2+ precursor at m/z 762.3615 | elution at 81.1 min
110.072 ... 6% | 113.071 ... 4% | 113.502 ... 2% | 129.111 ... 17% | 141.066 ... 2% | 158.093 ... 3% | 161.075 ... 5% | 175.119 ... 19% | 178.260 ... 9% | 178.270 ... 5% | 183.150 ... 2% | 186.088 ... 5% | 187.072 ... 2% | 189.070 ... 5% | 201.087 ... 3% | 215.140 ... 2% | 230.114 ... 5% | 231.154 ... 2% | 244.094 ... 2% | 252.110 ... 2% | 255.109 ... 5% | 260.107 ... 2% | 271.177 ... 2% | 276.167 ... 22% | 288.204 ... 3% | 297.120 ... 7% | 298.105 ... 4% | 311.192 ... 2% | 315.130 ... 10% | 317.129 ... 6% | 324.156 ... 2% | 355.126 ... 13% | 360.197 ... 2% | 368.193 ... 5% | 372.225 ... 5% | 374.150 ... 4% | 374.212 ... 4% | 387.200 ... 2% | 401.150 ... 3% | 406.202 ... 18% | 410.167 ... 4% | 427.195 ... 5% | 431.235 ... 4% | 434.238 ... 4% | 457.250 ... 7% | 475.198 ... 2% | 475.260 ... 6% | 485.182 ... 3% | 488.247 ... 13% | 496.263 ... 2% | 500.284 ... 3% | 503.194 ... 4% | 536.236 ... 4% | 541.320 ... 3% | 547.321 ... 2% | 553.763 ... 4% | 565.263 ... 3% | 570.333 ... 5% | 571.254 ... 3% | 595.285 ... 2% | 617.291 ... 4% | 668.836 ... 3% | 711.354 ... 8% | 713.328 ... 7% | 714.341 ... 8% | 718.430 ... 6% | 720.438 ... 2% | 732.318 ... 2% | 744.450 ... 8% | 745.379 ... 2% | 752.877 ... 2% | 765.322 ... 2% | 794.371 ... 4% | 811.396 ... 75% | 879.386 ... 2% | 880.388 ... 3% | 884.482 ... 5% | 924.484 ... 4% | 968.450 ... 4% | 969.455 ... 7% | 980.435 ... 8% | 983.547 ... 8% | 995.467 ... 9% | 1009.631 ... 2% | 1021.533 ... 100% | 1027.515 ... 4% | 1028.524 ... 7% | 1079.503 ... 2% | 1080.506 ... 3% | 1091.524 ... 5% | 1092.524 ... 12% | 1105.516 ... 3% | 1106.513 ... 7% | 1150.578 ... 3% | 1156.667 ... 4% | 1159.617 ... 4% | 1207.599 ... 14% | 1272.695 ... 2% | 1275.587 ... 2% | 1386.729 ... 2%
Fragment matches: 175.119 y1 | 276.167 y2 | 488.247 y4 | 617.291 y5 | 714.341 y6 | 811.396 y7 | 406.202 y7++ | 924.484 y8 | 1021.533 y9 | 1150.578 y10 | 1207.599 y11 | 189.070 b2 | 317.129 b3 | 374.150 b4 | 503.194 b5 | 713.328 b7 | 158.093 y1-NH3 | 794.371 y7-NH3 | 485.182 b5-H2O | 161.075 a2 | 475.198 a5 | 186.088 internal QG | 187.072 internal GE | 260.107 internal MQ | 297.120 internal QGE-H2O | 315.130 internal QGE | 324.156 internal PPE | 536.236 internal PPEPD
Proposed peptide: GMQGEPLPPEPDTR, 99%
Formula: C64H102N18O23S
Precursor mass error: -0.1 ppm
Matched intensity: 53%
Species: Rhizobium etli
Residues whose order the peaks leave open: G1-M2, P11-D12

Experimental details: The sample originates from Rhizobium etli CFN 42. Digestion protease: trypsin. Spectra were acquired by HCD fragmentation; the instrument was LTQ.